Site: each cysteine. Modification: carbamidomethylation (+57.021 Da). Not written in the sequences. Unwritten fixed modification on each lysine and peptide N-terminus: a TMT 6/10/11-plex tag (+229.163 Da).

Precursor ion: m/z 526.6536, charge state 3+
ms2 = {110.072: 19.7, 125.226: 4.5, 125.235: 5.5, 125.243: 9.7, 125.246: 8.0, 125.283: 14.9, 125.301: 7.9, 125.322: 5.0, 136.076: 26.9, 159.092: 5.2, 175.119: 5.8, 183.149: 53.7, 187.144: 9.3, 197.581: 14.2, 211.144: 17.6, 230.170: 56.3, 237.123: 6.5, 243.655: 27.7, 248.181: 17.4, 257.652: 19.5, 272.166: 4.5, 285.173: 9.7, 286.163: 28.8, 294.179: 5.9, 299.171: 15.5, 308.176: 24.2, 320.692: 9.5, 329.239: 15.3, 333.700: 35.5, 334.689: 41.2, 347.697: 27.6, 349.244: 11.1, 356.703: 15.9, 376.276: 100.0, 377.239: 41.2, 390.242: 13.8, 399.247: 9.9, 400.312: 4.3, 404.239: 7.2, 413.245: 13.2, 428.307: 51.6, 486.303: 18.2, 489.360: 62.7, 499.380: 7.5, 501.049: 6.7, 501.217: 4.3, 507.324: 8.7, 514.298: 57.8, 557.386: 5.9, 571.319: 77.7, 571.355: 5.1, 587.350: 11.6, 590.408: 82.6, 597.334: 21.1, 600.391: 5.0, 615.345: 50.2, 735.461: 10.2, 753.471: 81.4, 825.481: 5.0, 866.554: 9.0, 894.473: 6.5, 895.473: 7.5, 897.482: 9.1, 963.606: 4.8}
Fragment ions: Imm-H = 110.072 | Imm-Y = 136.076 | int(PI-CO) = 183.149 | int(PI) = 211.144 | cleaved tag = 230.170 | b2++ = 257.652 | b3-H2O++ = 299.171 | b3++ = 308.176 | b4-H2O++ = 347.697 | a1 = 349.244 | b4++ = 356.703 | y1 = 376.276 | b1 = 377.239 | b5-H2O++ = 404.239 | b5++ = 413.245 | a2 = 486.303 | y2 = 489.360 | b2 = 514.298 | a3 = 587.350 | y3 = 590.408 | b3-H2O = 597.334 | b3 = 615.345 | y4-H2O = 735.461 | y4 = 753.471 | b5 = 825.481 | y5 = 866.554 | y6 = 963.606
Top candidate: FHTPIYTIK - 99%
Modifications: only the fixed ones
Chemical formula: C71[13C]8H122N14[15N]2O17
Theoretical neutral mass: 1576.9383 Da
Precursor mass error: +0.4 ppm
Cleavages seen: 8 of 8
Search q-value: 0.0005
Observed mass: 1576.939 Da
Order taken from the database: none

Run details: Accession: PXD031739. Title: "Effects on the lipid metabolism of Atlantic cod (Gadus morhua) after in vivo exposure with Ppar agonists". Taxon: Gadus morhua. The digesting enzyme was trypsin. The mass spectrometer used was Q Exactive, with HCD as the fragmentation method.